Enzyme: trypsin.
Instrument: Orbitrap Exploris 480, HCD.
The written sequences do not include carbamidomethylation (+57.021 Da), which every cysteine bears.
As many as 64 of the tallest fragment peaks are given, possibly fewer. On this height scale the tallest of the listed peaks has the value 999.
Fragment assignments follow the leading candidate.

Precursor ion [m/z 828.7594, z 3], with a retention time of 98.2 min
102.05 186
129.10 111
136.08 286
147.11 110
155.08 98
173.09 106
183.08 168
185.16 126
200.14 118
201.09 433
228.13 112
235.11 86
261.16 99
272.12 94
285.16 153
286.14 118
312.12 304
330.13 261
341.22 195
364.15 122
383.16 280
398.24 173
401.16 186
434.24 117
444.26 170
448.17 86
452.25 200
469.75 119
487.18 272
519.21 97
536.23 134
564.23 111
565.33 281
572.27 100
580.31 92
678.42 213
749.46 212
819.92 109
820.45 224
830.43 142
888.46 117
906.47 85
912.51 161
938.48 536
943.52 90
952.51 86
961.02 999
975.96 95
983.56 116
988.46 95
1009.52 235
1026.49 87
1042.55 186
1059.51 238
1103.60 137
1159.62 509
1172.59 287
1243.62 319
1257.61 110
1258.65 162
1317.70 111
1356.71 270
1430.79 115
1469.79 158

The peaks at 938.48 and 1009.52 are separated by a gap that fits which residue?
The gap comes to 71.04. The residue that fits is alanine (A), residue mass 71.04.

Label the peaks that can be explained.
m/z 147.11: y1 +K
m/z 938.48: y8
m/z 469.75: y8++
m/z 1009.52: y9 +A
m/z 1172.59: y10 +Y
m/z 1243.62: y11 +A
m/z 1356.71: y12 +I
m/z 1469.79: y13 +I
m/z 961.02: y18++
m/z 1042.55: y19++ +Y
m/z 201.09: b2 +EA
m/z 330.13: b3 +E
m/z 401.16: b4 +A
m/z 564.23: b5 +Y
m/z 129.10: y1-H2O
m/z 952.51: y18-NH3++
m/z 183.08: b2-H2O
m/z 312.12: b3-H2O
m/z 383.16: b4-H2O
m/z 102.05: a1
m/z 173.09: a2
m/z 536.23: a5
m/z 155.08: PG internal
m/z 235.11: AY internal
m/z 272.12: AEA internal
m/z 364.15: EAY internal
m/z 452.25: PGPSL internal
m/z 565.33: PGPSLI internal
m/z 136.08: Imm-Y

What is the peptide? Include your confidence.
EAEAYPGPSLIIAYAPCINHGLK
Confidence: confident, 99%
Another precursor seems to contribute: QVIDVDLNAPFIVSK (2+), giving b2 228.13, b3 341.22, y10 1103.60, y12 1317.70, y13 1430.79